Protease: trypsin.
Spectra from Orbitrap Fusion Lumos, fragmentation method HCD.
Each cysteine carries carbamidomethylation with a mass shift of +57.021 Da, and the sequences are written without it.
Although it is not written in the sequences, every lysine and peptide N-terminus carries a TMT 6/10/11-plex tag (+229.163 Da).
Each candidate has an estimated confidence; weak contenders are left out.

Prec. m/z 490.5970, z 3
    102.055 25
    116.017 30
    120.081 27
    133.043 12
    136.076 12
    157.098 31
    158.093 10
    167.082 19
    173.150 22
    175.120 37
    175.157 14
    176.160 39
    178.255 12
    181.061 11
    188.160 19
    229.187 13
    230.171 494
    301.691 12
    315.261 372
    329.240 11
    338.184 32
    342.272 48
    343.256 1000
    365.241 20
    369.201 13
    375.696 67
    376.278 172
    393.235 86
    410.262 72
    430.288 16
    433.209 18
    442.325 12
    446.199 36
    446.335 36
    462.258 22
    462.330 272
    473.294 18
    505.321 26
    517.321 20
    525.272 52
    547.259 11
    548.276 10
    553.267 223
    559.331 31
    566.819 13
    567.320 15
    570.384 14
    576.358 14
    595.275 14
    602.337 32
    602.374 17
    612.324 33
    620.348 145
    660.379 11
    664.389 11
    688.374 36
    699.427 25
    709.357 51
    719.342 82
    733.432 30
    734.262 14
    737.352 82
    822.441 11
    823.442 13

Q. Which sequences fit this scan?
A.
#1 YCPSIEDK, secure, 99%

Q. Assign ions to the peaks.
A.
- 376.278: y1 +K
- 620.348: y3 +ED
- 733.432: y4 +I
- 393.235: b1 +Y
- 553.267: b2 +C
- 737.352: b4 +PS
- 473.294: y2-18
- 602.337: y3-18
- 719.342: b4-18
- 365.241: a1
- 525.272: a2
- 709.357: a4
- 102.055: Imm-E
- 133.043: Imm-C(cam)
- 136.076: Imm-Y
- 230.171: intact tag

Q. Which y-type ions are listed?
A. y1, y3 and y4.